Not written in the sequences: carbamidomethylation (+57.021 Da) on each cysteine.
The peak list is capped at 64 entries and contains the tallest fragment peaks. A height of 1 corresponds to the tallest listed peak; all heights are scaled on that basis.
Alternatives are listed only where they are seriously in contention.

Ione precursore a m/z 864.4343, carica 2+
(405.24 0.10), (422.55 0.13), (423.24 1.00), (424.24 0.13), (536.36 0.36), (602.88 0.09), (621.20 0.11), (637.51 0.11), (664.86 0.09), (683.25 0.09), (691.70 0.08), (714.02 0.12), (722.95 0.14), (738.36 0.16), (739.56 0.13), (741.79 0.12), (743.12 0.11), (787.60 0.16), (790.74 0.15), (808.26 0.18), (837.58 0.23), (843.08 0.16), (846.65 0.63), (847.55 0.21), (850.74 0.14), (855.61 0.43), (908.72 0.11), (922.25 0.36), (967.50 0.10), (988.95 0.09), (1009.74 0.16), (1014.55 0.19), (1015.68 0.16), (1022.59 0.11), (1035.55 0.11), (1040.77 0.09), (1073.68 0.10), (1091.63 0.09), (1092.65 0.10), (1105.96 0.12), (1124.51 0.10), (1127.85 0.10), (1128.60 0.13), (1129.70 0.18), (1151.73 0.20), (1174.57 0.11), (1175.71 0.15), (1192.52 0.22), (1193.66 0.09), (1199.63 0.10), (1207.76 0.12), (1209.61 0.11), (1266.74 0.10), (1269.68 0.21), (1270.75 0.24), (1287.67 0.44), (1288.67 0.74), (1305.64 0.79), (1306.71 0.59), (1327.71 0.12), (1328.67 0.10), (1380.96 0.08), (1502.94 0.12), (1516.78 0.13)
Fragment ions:
423.24  y4
1305.64  b12
1306.71  b12 iso1
1287.67  b12-H2O
855.61  precursor-H2O^2
536.36  y5
1192.52  b11
1014.55  y9
738.36  y7
424.24  y4 iso1
1516.78  b14
714.02  y13^2
1327.71  y12
1174.57  b11-H2O
637.51  y6
405.24  y4-H2O
1328.67  y12 iso1
1091.63  b10
1193.66  b11 iso1
Peptide call: AETVEALM[Oxidation]ETTLPNGK[Label:13C(6)15N(2)]
Match confidence: 0.99
Lower-ranked matches: -
Modifications: oxidation on M8 and a heavy SILAC label on K16 | Calculated mass: 1726.8539 Da | Error: +0.1 ppm | Matched intensity: 42% | Bonds covered: 8 of 15 | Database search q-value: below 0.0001 | Source protein: Elongation factor Ts (tsf, A6QGF7) | Location: 105-120

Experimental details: The sample comes from Staphylococcus aureus subsp. aureus str. Newman. The sample: strain: Newman; material: cells; medium: chemically defined medium without methionine; treatment: methionine addition after methionine deprivation; dose: 10 mM methionine. Digestion of the proteins employed trypsin. The fragment scans are low resolution (about ±0.5 m/z).